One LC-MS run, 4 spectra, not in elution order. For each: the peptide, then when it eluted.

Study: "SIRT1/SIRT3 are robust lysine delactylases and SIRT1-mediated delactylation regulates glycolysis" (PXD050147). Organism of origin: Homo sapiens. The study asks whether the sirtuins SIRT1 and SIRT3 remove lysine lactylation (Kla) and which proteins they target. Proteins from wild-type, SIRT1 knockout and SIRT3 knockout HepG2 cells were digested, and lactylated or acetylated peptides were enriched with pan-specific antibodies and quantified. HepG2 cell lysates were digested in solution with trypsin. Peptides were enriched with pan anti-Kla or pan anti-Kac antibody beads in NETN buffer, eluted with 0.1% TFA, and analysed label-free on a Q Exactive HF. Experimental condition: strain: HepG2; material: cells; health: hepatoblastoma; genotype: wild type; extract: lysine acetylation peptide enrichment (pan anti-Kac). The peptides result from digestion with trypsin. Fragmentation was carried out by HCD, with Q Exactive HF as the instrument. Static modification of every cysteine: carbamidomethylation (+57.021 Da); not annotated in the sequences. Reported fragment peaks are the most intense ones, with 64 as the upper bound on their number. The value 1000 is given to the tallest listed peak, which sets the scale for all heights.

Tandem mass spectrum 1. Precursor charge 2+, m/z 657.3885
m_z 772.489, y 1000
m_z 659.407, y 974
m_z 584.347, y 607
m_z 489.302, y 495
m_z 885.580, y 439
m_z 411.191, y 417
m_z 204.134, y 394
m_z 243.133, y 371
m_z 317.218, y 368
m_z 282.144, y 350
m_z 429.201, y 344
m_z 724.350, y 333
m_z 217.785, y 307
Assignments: 204.134 is y2 +GK, 317.218 is y3 +I, 489.302 is y5 +TA, 659.407 is y6 +K(ac), 772.489 is y7 +L, 885.580 is y8 +L, 429.201 is b4, 584.347 is y11-NH3 2+, 282.144 is b3-H2O, 411.191 is b4-H2O, 243.133 is int. LE
First choice: EGLELLK(ac)TAIGK, confident, 99%
Eluted at 100.8 min

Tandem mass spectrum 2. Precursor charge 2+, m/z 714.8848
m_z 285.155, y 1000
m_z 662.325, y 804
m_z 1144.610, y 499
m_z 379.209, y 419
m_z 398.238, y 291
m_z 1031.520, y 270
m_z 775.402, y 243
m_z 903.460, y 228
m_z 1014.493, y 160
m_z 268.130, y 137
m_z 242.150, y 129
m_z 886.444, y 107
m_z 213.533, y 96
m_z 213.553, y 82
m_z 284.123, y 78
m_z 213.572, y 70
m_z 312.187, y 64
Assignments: 379.209 is y3 +FGR, 662.325 is y6 +PAD, 775.402 is y7 +L, 903.460 is y8 +Q, 1031.520 is y9 +Q, 1144.610 is y10 +L, 285.155 is b2 +NK(ac), 398.238 is b3 +L, 886.444 is y8-NH3, 1014.493 is y9-NH3, 268.130 is b2-NH3, 242.150 is int. LQ, 284.123 is int. PAD
First choice: NK(ac)LQQLPADFGR, fairly confident, 85% or (ac)-NKLQQLPADFGR, doubtful, 10%
Eluted at 79.0 min

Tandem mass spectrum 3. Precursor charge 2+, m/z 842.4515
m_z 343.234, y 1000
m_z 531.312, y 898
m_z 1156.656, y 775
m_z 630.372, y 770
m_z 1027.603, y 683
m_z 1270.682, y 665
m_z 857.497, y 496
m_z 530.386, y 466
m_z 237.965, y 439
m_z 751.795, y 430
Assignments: 343.234 is y3 +PVK, 531.312 is y5 +ST, 630.372 is y6 +V, 857.497 is y8 +NI, 1027.603 is y9 +K(ac), 1156.656 is y10 +E, 1270.682 is y11 +N
First choice: DGLQNEK(ac)NIVSTPVK, confident, 99%
Eluted at 74.4 min

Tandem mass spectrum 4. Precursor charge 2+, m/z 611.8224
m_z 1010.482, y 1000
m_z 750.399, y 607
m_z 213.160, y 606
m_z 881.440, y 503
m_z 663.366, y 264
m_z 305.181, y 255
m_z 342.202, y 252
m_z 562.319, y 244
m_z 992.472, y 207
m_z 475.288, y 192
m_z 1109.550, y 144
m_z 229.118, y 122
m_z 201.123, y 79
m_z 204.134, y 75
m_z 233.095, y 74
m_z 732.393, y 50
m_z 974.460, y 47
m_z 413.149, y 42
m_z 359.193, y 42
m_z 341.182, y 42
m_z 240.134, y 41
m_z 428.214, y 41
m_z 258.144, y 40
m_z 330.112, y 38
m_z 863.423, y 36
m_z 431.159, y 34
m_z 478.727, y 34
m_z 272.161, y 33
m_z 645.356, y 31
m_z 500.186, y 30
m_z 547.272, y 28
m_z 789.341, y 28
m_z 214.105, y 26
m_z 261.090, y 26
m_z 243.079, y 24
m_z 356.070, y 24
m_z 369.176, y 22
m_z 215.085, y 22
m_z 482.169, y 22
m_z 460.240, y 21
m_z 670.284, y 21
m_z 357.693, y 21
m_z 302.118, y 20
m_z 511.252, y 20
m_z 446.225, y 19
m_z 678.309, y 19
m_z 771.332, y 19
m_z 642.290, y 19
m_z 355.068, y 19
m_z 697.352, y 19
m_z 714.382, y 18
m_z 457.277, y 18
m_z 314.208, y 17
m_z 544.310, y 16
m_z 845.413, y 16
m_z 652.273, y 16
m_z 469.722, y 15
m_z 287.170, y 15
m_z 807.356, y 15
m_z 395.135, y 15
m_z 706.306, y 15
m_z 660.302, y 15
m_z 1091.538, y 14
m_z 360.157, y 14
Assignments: 204.134 is y2 +GK, 305.181 is y3 +T, 475.288 is y4 +K(ac), 562.319 is y5 +S, 663.366 is y6 +T, 750.399 is y7 +S, 881.440 is y8 +M, 1010.482 is y9 +E, 1109.550 is y10 +V, 213.160 is b2 +IV, 342.202 is b3 +E, 287.170 is y3-H2O, 457.277 is y4-H2O, 544.310 is y5-H2O, 645.356 is y6-H2O, 732.393 is y7-H2O, 863.423 is y8-H2O, 992.472 is y9-H2O, 1091.538 is y10-H2O, 314.208 is a3, 201.123 is int. VE-CO, 229.118 is int. VE, 233.095 is int. EM-CO, 240.134 is int. SK(ac)-H2O, 243.079 is int. EM-H2O, 258.144 is int. SK(ac), 261.090 is int. EM, 272.161 is int. K(ac)T, 341.182 is int. TSK(ac)-H2O, 359.193 is int. TSK(ac), 360.157 is int. VEM, 446.225 is int. STSK(ac), 460.240 is int. TSK(ac)T
First choice: IVEMSTSK(ac)TGK, confident, 99%
Eluted at 25.2 min